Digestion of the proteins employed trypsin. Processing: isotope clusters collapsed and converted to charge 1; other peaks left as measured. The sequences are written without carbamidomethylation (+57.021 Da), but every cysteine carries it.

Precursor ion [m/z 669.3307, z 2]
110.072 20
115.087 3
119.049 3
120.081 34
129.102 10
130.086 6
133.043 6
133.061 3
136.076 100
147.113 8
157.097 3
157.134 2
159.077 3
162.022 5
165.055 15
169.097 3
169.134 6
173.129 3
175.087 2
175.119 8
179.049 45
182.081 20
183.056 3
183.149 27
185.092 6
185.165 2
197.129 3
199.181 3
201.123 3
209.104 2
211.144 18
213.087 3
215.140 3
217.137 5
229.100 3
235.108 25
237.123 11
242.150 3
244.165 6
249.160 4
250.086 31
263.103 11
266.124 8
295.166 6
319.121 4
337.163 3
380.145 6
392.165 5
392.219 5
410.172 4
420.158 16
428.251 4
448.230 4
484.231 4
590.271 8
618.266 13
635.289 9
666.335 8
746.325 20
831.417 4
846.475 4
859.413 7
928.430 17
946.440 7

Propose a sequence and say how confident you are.
1. DFFAHQISPLY: 99%

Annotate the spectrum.
y1 (182.081) | y2 (295.166) | y3 (392.219) | b2 (263.103) | b3 (410.172) | b5 (618.266) | b6 (746.325) | b7 (859.413) | b8 (946.440) | b3-H2O (392.165) | b8-H2O (928.430) | a2 (235.108) | a5 (590.271) | a7 (831.417) | internal SP-CO (157.097) | internal IS-CO (173.129) | internal PL-CO (183.149) | internal SP (185.092) | internal IS (201.123) | internal AH (209.104) | internal PL (211.144) | internal QI (242.150) | internal HQ (266.124) | internal AHQ (337.163) | internal FAHQ (484.231) | immonium H (110.072) | immonium F (120.081) | immonium Y (136.076)

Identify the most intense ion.
m/z 136.076 is immonium Y: the immonium ion of tyrosine.